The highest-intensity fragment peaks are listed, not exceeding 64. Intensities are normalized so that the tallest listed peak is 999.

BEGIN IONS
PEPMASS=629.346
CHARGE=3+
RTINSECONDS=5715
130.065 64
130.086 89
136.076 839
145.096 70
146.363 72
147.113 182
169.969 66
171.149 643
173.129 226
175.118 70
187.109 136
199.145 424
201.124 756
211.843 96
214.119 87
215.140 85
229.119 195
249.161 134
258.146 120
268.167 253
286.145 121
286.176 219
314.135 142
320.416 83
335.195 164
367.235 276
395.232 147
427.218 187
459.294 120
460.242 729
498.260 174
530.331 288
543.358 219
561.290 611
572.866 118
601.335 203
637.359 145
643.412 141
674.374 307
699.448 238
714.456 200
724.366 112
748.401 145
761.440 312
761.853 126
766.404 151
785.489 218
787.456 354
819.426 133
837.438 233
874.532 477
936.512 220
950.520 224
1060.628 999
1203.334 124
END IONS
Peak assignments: 130.086 y_1-17 | 136.076 imm(Y) | 147.113 y_1 | 258.146 y_2-18 | 314.135 internal-PSE | 395.232 internal-PLPS | 427.218 internal-PSLE | 460.242 y_4 | 498.260 internal-PSLEA | 561.290 y_5 | 637.359 b_6 | 674.374 y_6 | 766.404 b_7 | 787.456 y_7 | 819.426 b_8-18 | 837.438 b_8 | 936.512 b_9 | 950.520 y_8
Peptide: EPLPSLEAVYLITPSEK
Probability: 99%
Modified residues: none
Chemical formula: C87H140N18O28
Theoretical neutral mass: 1885.0084 Da
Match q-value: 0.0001
From protein: Syntaxin-binding protein 1 (Stxbp1, O08599)
Location: 66-82
Species: Mus musculus
Measured neutral mass: 1885.016 Da
Stretches of unproven order: E1-L6, P14-E16

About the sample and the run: The sample comes from Mus musculus. The study tests a simple gas-curtain device (NanoBlow) that keeps contaminant ions out of the mass spectrometer inlet during nanoLC-MS. A mouse brain tryptic digest was injected repeatedly at two peptide loads to follow contaminant build-up and peptide identifications over many injections. Sample details: material: brain tryptic digest; dose: 100 ng peptide injected. The digesting enzyme was trypsin. Fragmentation was carried out by HCD, with Q Exactive as the instrument.